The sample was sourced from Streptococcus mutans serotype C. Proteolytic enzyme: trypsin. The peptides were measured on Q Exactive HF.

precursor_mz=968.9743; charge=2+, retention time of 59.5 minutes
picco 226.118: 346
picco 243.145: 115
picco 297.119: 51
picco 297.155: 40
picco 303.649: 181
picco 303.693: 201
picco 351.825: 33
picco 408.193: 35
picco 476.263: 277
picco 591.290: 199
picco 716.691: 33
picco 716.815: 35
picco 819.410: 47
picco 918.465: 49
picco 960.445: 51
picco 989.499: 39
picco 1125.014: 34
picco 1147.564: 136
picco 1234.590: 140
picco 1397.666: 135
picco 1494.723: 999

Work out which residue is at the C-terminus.
R, that is, arginine.

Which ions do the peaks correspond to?
476.263 y4 | 591.290 y5 +D | 819.410 y7 +ID | 918.465 y8 +V | 989.499 y9 +A | 1147.564 y11 +GT | 1234.590 y12 +S | 1397.666 y13 +Y | 1494.723 y14 +P | 297.119 b3-H2O | 960.445 prec-NH3²⁺ | 243.145 int. NK

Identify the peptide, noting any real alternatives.
1. EANKPYSGTAVIDDFGPR	99%